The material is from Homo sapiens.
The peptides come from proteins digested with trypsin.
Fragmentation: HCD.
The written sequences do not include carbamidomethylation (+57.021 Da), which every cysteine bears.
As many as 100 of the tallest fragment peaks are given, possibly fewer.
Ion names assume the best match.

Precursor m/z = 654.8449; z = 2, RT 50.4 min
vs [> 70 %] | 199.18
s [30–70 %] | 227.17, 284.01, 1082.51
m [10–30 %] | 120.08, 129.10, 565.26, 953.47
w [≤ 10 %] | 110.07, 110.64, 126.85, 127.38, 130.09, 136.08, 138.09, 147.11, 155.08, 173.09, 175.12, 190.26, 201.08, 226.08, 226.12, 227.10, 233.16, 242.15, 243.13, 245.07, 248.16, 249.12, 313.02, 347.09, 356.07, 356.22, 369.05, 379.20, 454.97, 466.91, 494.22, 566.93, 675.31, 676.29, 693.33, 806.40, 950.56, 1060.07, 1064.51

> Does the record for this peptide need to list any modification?
No modification to report.

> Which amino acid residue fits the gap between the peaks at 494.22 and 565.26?
Delta = 71.04; match: alanine (A) (residue mass 71.04).

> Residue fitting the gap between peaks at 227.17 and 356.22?
The two peaks differ by 129.05; this matches glutamate (E), residue mass 129.04.

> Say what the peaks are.
y1 +K	147.11
y2 +T	248.16
y3 +M	379.20
y4 +D	494.22
y5 +A	565.26
y7 +LQ	806.40
y8 +F	953.47
y9 +E	1082.51
b2 +II	227.17
b3 +E	356.22
y1-H2O	129.10
y1-NH3	130.09
y6-H2O	675.31
y6-NH3	676.29
y9-H2O	1064.51
a2	199.18
LQ internal	242.15
IE internal	243.13
immonium F	120.08

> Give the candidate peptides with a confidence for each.
#1 IIEFLQADMTK - 0.99

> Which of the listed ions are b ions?
b2 and b3.